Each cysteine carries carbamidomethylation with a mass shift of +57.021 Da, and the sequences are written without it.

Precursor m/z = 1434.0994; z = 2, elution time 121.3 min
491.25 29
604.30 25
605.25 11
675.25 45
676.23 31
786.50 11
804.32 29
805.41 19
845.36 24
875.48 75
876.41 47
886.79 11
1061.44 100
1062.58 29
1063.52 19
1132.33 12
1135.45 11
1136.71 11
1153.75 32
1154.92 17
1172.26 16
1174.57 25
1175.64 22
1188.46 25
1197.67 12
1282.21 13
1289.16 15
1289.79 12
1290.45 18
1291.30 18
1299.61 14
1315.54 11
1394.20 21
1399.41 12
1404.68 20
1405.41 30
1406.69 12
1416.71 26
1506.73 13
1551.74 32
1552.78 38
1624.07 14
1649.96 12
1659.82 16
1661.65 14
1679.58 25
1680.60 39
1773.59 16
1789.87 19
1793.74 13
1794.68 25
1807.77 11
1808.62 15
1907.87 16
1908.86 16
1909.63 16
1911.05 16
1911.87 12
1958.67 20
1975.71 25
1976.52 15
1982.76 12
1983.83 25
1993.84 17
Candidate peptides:
#1 SDMNNPADDNNGAM[+15.9949]DDLWAEALSEQK (99%)
Formula: C115H175N33O49S2
Theoretical neutral mass: 2866.1658 Da
Precursor error: +6.4 ppm
Intensity explained: 51%
Bonds covered: 14 of 25
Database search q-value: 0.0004
Interpreted peaks:
1061.44: y(9)
875.48: y(8)
876.41: y(8) isotope
675.25: y(6)
1552.78: y(13) isotope
1551.74: y(13)
1153.75: y(21)++
804.32: y(7)
1062.58: y(9) isotope
491.25: y(4)
1188.46: b(11)
1174.57: y(10)
1975.71: b(18)-NH3
604.30: y(5)
845.36: b(8)
1175.64: y(10) isotope
1404.68: y(12)
805.41: y(7) isotope
1908.86: y(17) isotope
1907.87: y(17)
1976.52: b(18)-NH3 isotope
1793.74: y(16)
605.25: y(5) isotope

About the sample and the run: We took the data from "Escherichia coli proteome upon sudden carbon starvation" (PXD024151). Sample source (organism): Escherichia coli. Experimental condition: material: cells. Proteins were proteolysed with trypsin. Measured on LTQ Orbitrap Elite (CID). Fragment masses are of low resolution, good to about 0.5 m/z.